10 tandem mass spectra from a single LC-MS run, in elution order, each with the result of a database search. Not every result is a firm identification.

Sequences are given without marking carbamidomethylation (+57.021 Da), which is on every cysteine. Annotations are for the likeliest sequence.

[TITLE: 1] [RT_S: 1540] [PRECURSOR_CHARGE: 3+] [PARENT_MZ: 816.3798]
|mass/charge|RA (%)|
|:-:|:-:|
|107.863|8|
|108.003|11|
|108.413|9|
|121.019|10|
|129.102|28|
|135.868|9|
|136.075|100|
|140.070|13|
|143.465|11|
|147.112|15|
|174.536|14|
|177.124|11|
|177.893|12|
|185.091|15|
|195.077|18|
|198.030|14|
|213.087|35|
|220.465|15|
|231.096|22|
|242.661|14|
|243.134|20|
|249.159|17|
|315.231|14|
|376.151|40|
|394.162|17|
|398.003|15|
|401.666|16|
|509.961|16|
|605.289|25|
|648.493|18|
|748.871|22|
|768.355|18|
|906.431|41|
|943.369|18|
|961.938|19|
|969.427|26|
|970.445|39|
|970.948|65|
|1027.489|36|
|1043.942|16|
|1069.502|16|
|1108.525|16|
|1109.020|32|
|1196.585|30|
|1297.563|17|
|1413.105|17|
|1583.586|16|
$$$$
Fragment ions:
y1: 147.112
y6: 605.289
y7: 768.355
y9: 969.427
y11: 1196.585
y14(2+): 748.871
y17(2+): 906.431
y18(2+): 970.948
y19(2+): 1027.489
y20(2+): 1109.020
b2: 231.096
b3: 394.162
y1-H2O: 129.102
y18-H2O(2+): 961.938
b2-H2O: 213.087
b3-H2O: 376.151
int LE: 243.134
imm. Y: 136.075
Proposed peptide: ETYLEAEN[+0.9840]GKDKVSNYSGNAEK
ID confidence: 85%
Modifications: deamidation on N8
Bonds covered: 10 of 21
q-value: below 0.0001
Residues the ladder does not order: E1-T2, A6-N8, G9-D11, K12-V13, S14-N15, S17-E21

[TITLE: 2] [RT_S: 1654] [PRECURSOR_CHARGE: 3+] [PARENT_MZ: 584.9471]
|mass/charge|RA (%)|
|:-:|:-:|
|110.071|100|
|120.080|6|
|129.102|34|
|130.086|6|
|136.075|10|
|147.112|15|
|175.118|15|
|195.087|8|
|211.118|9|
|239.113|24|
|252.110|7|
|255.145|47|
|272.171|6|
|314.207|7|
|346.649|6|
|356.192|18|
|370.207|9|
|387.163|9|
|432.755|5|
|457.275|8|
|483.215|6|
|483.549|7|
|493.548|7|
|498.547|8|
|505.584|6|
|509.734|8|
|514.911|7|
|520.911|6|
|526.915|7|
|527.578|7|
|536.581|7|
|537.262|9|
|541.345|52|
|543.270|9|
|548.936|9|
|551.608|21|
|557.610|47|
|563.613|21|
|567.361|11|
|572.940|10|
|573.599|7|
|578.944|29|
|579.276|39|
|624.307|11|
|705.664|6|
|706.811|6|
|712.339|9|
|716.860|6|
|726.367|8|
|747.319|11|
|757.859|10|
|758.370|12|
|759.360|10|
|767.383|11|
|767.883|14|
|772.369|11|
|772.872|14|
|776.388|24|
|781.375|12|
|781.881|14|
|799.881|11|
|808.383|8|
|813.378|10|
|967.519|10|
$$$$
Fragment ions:
y1: 147.112
y6(2+): 387.163
y13(2+): 757.859
y14(2+): 808.383
b2: 239.113
b6: 624.307
b13(2+): 747.319
y1-H2O: 129.102
y1-NH3: 130.086
y4-CH4SO: 457.275
y14-CH4SO(2+): 776.388
a2: 211.118
prec-CH4SO(3+): 563.613
prec-H2O(3+): 578.944
imm. H: 110.071
prec-H2O(3+) iso1: 579.276
Proposed peptide: HTGTLNIKDVDM[+15.9949]NIK and a calcium ion in place of two protons (+37.947 Da), position not fixed by the fragments
ID confidence: 40%

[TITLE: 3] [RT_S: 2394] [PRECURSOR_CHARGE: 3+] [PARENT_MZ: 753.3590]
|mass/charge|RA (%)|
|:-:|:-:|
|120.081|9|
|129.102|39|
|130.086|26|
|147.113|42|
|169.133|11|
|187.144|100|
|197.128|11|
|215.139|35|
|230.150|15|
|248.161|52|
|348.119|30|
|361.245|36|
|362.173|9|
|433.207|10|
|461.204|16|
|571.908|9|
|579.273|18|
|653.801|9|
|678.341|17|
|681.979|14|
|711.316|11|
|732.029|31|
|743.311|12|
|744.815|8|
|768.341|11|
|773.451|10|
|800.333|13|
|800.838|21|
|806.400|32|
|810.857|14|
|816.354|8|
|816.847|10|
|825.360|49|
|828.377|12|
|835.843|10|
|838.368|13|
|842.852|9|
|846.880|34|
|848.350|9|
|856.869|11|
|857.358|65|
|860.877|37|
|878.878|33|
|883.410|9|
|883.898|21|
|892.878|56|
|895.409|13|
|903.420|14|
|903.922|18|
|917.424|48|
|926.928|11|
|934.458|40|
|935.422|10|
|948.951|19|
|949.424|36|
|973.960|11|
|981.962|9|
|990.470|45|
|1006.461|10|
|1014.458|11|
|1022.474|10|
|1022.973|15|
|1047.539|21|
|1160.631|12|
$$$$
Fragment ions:
y1: 147.113
y2: 248.161
y3: 361.245
y7: 773.451
y15(2+): 828.377
y17(2+): 948.951
y18(2+): 1022.474
y18(3+): 681.979
b2: 215.139
b3: 362.173
y1-H2O: 129.102
y1-NH3: 130.086
y2-H2O: 230.150
y16-H2O(2+): 883.410
y16-NH3(2+): 883.898
y18-CH4SO(2+): 990.470
b2-H2O: 197.128
a2: 187.144
prec-CH4SO(3+): 732.029
y18(2+) iso1: 1022.973
Proposed peptide: TLM[+15.9949]LQNATINSEDNNAILTK, carrying a calcium ion in place of two protons (+37.947 Da) at an undetermined site
ID confidence: 40%

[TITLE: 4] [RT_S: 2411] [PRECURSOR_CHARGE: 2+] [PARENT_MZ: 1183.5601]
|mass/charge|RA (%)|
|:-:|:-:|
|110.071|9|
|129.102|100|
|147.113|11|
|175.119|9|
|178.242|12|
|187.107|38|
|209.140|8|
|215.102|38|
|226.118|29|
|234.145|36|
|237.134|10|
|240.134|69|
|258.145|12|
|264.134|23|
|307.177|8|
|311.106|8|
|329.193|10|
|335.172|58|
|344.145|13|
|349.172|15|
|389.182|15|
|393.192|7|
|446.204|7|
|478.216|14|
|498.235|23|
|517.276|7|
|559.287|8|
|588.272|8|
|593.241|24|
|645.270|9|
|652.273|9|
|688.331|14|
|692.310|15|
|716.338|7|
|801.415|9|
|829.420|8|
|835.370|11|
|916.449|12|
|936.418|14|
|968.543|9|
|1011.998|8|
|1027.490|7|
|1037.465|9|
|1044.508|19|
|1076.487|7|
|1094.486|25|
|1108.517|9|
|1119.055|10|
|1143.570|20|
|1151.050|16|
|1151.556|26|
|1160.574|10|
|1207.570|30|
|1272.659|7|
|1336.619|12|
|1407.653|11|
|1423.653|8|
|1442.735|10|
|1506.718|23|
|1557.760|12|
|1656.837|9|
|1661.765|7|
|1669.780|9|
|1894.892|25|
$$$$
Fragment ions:
y1: 147.113
y2: 234.145
y3: 349.172
y4: 478.216
y5: 593.241
y6: 692.310
y7: 835.370
y8: 936.418
y9: 1037.465
y10: 1094.486
y11: 1207.570
y12: 1336.619
y14: 1506.718
y15: 1669.780
y17: 1894.892
y18(2+): 1011.998
b2: 215.102
b3: 344.145
b11: 1272.659
y1-H2O: 129.102
a2: 187.107
int PQY: 389.182
int PQYG: 446.204
int KPQY: 517.276
int PQYGL: 559.287
int PQYGLE: 688.331
Proposed peptide: DVEKPQYGLELGTTE[+14.0157]VDEDSK
ID confidence: 90%
Modifications: methylation on E15
Bonds covered: 17 of 20
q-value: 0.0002
Residues the ladder does not order: D1-V2, P5-Q6, G8-L9

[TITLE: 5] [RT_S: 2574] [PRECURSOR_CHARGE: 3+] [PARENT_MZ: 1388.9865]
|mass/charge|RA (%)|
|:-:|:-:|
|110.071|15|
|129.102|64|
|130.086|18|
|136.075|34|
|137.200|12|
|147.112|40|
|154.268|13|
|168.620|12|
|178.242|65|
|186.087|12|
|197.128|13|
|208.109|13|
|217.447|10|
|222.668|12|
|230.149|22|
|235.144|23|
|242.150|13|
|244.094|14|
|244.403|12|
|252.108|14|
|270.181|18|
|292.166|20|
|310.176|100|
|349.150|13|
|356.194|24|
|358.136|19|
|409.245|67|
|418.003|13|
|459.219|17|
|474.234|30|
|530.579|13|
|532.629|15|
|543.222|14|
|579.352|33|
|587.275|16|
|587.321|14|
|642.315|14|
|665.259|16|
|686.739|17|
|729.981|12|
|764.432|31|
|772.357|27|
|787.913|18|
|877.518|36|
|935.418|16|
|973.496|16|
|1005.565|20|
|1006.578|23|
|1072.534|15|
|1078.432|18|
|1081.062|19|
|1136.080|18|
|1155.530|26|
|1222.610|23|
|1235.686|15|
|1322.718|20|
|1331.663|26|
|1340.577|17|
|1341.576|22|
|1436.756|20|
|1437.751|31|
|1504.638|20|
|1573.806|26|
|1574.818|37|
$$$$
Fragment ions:
y1: 147.112
y2: 310.176
y3: 409.245
y5: 579.352
y7: 764.432
y8: 877.518
y9: 1005.565
y11: 1235.686
y12: 1322.718
y13: 1437.751
y14: 1574.818
y14(2+): 787.913
y19(2+): 1081.062
y24(2+): 1331.663
b2: 230.149
b4: 459.219
b6: 587.275
b8: 772.357
b9: 935.418
b13: 1340.577
y1-H2O: 129.102
y1-NH3: 130.086
y2-H2O: 292.166
y19-NH3(2+): 1072.534
y20-H2O(2+): 1136.080
y22-NH3(2+): 1222.610
int GQ: 186.087
int PV: 197.128
int QL: 242.150
int DQ: 244.094
int GIV: 270.181
int GQY: 349.150
int QLN: 356.194
int NDGA: 358.136
int PVYN: 474.234
int PVYNI: 587.321
imm. H: 110.071
imm. Y: 136.075
b13 iso1: 1341.576
Proposed peptide: TKNDGAGQYGYNAYSNGDQPVYNIHN[+0.9840]SMVQLNAGIVYK
ID confidence: 45%
Alternative assignments: TKNDGAGQYGYNAYSNGDQPVYN[+0.9840]IHNSMVQLNAGIVYK - 20%; TKNDGAGQYGYN[+0.9840]AYSNGDQPVYNIHNSMVQLNAGIVYK - 15%; TKNDGAGQYGYNAYSN[+0.9840]GDQPVYNIHNSMVQLNAGIVYK - 10%

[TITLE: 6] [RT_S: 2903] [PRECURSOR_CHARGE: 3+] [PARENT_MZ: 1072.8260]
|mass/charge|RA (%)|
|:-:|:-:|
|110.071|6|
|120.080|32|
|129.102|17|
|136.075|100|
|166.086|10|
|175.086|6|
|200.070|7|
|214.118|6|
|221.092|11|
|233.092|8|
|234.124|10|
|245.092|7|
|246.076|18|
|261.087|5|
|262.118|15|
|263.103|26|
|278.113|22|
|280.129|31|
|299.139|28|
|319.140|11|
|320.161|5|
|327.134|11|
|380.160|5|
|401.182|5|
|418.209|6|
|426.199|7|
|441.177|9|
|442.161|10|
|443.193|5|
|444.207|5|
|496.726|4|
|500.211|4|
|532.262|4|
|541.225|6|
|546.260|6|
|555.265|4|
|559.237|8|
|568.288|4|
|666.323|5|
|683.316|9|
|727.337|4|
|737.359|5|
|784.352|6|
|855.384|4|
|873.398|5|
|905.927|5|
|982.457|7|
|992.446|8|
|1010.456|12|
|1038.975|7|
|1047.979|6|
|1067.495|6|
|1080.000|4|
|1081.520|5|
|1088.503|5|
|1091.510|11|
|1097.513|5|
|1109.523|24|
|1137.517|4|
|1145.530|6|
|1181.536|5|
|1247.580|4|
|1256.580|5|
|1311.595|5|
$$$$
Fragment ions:
y1: 166.086
y2: 280.129
y3: 443.193
b4: 444.207
b5: 559.237
b8: 873.398
b9: 1010.456
b10: 1109.523
b10(2+): 555.265
b11: 1311.595
b19(2+): 1047.979
b20(2+): 1097.513
b23(2+): 1256.580
y2-H2O: 262.118
y2-NH3: 263.103
b4-H2O: 426.199
b5-H2O: 541.225
b7-H2O: 784.352
b8-H2O: 855.384
b9-H2O: 992.446
b9-H2O(2+): 496.726
b10-H2O: 1091.510
b10-H2O(2+): 546.260
b19-H2O(2+): 1038.975
b20-H2O(2+): 1088.503
b21-H2O(2+): 1145.530
b23-H2O(2+): 1247.580
a9: 982.457
int VN: 214.118
int YN: 278.113
int YY-CO: 299.139
int NFG: 319.140
int GVY: 320.161
int YY: 327.134
int VNFG: 418.209
int YYN: 441.177
imm. H: 110.071
imm. F: 120.080
imm. Y: 136.075
Proposed peptide: EDKADKDAHVW[+15.9949]GVNLDGNNVNFGVYYNF
ID confidence: 40%

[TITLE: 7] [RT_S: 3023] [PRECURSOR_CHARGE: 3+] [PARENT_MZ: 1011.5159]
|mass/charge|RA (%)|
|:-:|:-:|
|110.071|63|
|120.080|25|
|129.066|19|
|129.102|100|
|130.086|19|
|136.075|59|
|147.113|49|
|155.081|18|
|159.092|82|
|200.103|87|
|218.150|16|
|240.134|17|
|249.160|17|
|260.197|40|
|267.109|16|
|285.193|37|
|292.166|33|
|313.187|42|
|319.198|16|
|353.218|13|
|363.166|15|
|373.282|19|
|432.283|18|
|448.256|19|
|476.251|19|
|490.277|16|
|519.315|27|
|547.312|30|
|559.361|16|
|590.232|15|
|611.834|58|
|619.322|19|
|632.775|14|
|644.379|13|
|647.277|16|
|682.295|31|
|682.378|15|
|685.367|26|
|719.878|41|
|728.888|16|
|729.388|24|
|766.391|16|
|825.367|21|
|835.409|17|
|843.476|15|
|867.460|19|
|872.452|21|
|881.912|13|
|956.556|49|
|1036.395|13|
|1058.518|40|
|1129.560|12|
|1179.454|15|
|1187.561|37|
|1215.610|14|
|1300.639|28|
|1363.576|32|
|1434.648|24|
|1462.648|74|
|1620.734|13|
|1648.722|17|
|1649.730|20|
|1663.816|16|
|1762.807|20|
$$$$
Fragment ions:
y1: 147.113
y2: 218.150
y3: 319.198
y4: 432.283
y5: 519.315
y6: 682.378
y7: 872.452
y9: 1058.518
y10: 1187.561
y11: 1300.639
y14: 1663.816
b2: 129.066
b3: 200.103
b4: 313.187
b5: 476.251
b9: 843.476
b10: 956.556
b11(2+): 547.312
b12(2+): 611.834
b13(2+): 685.367
b14(2+): 728.888
y1-H2O: 129.102
y1-NH3: 130.086
b14-H2O(2+): 719.878
a4: 285.193
a5: 448.256
int PAA: 240.134
int HE: 267.109
int YK: 292.166
int PAAL: 353.218
int PAALH: 490.277
int PAALHE: 619.322
imm. H: 110.071
imm. F: 120.080
imm. Y: 136.075
imm. W: 159.092
b14(2+) iso1: 729.388
Proposed peptide: GAAIYKPAALHEFSLYLEGEW[+3.9949]YSLTAK
ID confidence: 90%
Modifications: oxidation to kynurenine on W21
Bonds covered: 20 of 26
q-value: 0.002
Residues the ladder does not order: G1-A2, K6-A9, L15-Y16, G19-E20

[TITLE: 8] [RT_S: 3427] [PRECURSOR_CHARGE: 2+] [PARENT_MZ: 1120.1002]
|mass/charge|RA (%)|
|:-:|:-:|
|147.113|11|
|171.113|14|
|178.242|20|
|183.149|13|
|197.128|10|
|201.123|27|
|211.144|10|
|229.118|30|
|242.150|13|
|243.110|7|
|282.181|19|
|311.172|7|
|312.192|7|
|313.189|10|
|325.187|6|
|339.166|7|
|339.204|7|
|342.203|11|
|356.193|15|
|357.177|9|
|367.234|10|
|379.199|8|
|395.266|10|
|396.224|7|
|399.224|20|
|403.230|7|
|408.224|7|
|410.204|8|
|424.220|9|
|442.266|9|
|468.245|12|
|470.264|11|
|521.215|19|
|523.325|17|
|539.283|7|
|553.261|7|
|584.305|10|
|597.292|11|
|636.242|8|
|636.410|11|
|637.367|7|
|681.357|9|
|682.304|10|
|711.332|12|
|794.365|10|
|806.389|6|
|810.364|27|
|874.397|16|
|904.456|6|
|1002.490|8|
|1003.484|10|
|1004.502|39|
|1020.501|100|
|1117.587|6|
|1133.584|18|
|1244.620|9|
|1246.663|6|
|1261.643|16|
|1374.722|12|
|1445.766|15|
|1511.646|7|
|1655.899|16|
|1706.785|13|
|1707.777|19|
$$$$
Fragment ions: no ion series assigned
Proposed peptide: unknown

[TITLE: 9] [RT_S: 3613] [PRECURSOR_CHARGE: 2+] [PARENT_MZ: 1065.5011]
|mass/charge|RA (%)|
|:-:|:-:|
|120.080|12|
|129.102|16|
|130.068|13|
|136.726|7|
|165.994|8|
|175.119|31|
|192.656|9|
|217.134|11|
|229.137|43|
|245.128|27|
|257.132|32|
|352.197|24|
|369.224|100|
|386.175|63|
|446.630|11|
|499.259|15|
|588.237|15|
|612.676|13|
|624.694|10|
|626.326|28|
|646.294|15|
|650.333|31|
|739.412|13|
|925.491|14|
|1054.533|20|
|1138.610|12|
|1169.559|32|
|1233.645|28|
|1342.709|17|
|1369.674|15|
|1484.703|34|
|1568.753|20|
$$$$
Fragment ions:
y1: 175.119
y3: 369.224
y5: 626.326
y6: 739.412
y7: 925.491
y8: 1054.533
y9: 1169.559
y11: 1369.674
y12: 1484.703
b2: 257.132
b3: 386.175
b4: 499.259
b5: 646.294
y3-NH3: 352.197
a2: 229.137
Proposed peptide: [+26.0157]-VMELM[+15.9949]DTVDEWIQEPPR
ID confidence: 90%
Modifications: an acetaldehyde adduct on the N-terminus and oxidation on M5
Bonds covered: 12 of 16
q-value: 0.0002
Residues the ladder does not order: V1-M2, T7-V8, Q13-E14

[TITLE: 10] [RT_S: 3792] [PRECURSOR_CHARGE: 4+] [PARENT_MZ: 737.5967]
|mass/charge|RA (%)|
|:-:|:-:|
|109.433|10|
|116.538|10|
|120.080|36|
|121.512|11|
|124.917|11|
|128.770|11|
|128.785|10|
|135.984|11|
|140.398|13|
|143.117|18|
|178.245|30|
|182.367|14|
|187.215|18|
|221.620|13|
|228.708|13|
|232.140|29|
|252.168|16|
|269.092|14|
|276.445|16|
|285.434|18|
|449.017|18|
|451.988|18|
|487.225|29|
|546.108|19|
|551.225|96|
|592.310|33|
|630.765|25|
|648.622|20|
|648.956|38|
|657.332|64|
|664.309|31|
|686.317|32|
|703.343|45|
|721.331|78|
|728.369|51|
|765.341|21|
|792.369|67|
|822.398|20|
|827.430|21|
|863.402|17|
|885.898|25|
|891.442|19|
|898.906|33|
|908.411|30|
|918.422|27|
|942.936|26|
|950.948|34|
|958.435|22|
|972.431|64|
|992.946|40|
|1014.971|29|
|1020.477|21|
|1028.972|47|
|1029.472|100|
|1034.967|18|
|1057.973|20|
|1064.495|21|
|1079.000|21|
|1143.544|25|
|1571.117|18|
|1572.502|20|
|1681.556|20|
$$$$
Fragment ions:
y2: 232.140
y5: 551.225
y6: 664.309
y7: 721.331
y8: 792.369
y9: 891.442
y14(2+): 765.341
y16(2+): 863.402
y19(2+): 992.946
b6: 703.343
y5-CH4SO: 487.225
y7-CH4SO: 657.332
y8-CH4SO: 728.369
y20-NH3(2+): 1057.973
b6-NH3: 686.317
imm. F: 120.080
Proposed peptide: IPSYNQLFSGDPVWATLEVAGLGM[+15.9949]DGR, carrying a potassium ion in place of a proton (+37.956 Da) at an undetermined site
ID confidence: 40%

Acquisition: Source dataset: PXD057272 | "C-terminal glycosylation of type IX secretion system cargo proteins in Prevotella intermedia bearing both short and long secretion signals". Species sampled: Prevotella intermedia ATCC 25611 = DSM 20706. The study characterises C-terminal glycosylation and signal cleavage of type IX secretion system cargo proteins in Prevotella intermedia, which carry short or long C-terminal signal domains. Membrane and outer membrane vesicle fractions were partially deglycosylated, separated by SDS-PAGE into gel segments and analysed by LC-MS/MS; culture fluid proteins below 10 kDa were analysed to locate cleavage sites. Protein digestion was performed with trypsin. Data acquired on Orbitrap Fusion Lumos.